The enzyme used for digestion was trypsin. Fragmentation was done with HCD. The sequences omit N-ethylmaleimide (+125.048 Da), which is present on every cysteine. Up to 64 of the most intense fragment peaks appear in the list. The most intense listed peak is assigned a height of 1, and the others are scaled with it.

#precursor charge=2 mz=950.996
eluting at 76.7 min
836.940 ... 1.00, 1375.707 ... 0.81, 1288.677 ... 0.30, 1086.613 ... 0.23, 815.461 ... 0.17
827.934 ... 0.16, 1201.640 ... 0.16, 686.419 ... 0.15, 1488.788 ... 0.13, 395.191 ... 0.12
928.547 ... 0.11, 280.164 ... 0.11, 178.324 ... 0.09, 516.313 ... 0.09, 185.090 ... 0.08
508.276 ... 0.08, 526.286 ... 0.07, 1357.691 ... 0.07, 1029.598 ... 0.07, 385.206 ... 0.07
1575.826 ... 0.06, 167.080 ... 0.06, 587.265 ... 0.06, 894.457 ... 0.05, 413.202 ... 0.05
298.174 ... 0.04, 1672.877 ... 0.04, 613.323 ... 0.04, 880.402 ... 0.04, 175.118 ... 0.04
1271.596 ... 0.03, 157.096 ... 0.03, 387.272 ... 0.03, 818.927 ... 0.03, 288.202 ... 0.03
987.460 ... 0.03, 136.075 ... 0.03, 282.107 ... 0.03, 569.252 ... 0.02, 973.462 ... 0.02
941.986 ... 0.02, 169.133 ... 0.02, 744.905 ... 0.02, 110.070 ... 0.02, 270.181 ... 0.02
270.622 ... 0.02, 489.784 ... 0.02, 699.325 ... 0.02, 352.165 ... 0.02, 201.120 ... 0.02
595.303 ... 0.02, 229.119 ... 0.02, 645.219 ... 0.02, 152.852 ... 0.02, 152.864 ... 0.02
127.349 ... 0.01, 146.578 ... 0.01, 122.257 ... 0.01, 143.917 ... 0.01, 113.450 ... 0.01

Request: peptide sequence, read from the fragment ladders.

Precursor (2+) at m/z 950.996: neutral mass 1899.977 Da.

y-ion ladder, read starting at the C-terminus, from H2O plus a proton (19.018):
y1 175.118: +156.100 = R
y2 288.202: +113.084 = L/I
y3 387.272: +99.070 = V
y4 516.313: +129.041 = E
y6 686.419: +170.106 = a gap that fits A + V, or G + L/I (order open)
y7 815.461: +129.042 = E
y8 928.547: +113.086 = L/I
y9 1029.598: +101.051 = T
y10 1086.613: +57.015 = G
y11 1201.640: +115.027 = D
y12 1288.677: +87.037 = S
y13 1375.707: +87.030 = S
y14 1488.788: +113.081 = L/I
y15 1575.826: +87.038 = S
y16 1672.877: +97.051 = P
From the final y ion to the full peptide (MH+): 228.11 = a gap that fits D + L/I, or E + V, or M + P (order open)

b ladder as read from the N-terminus, with a proton (1.007) as the base:
b2 229.119: +228.112 = a gap that fits D + L/I, or E + V, or M + P (order open)
b4 413.202: +184.083 = a gap that fits P + S (order open)
b5 526.286: +113.084 = L/I
b6 613.323: +87.037 = S

Reading, N- to C-terminus: [gap 228.112]PSLSSDGTLE[gap 170.106]EVLR (unresolved stretches are given as masses). Mass does not tell L from I, so L stands for either.

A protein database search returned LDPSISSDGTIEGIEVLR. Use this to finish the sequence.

228.112 = LD (calculated 228.111)
170.106 = GI (calculated 170.106)
The whole peptide comes to 1899.979 Da, against 1899.977 measured.

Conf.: very strong
Assignments: 157.096 (int. PS-CO); 167.080 (int. PS-H2O); 175.118 (y(1)); 185.090 (int. PS); 201.120 (a(2)); 229.119 (b(2)); 288.202 (y(2)); 298.174 (a(3)); 385.206 (a(4)); 387.272 (y(3)); 395.191 (b(4)-H2O); 413.202 (b(4)); 508.276 (b(5)-H2O); 516.313 (y(4)); 526.286 (b(5)); 587.265 (int. PSISSD); 595.303 (b(6)-H2O); 613.323 (b(6)); 686.419 (y(6)); 744.905 (y(14)++); 815.461 (y(7)); 827.934 (y(16)-H2O++); 836.940 (y(16)++); 894.457 (y(17)++); 928.547 (y(8)); 941.986 (precursor-H2O++); 1029.598 (y(9)); 1086.613 (y(10)); 1201.640 (y(11)); 1288.677 (y(12)); 1357.691 (y(13)-H2O); 1375.707 (y(13)); 1488.788 (y(14)); 1575.826 (y(15)); 1672.877 (y(16))